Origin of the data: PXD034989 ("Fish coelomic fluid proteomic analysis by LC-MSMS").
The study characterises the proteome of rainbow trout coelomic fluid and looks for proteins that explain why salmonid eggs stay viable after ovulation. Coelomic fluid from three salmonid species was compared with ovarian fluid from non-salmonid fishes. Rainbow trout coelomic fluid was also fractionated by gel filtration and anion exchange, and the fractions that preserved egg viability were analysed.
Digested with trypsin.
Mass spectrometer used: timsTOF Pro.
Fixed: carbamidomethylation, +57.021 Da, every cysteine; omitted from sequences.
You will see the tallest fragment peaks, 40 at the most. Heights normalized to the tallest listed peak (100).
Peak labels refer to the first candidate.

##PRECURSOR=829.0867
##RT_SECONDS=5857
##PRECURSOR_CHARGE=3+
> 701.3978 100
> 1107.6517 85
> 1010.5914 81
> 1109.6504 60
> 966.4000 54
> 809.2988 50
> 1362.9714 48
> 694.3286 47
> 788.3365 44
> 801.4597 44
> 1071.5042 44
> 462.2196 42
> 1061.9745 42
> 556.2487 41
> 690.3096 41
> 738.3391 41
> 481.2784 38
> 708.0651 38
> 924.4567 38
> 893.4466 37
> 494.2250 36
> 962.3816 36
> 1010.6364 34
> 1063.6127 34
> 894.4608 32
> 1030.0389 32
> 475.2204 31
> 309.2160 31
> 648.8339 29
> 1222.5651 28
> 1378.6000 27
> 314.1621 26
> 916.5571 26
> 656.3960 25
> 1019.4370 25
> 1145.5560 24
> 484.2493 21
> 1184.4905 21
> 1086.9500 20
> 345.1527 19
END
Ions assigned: {"475.2204": "y(4)+", "701.3978": "y(6)+ +LI", "1010.5914": "y(9)+ +PLV", "1107.6517": "y(10)+ +P", "1071.5042": "b(10)+", "1378.6000": "b(12)+ +CF", "924.4567": "b(9)-H2O+"}
Rank 1: IVFGFGGTYECFPPLVLIGNER (60%) / anything else (40%)
Observed mass: 2484.238 Da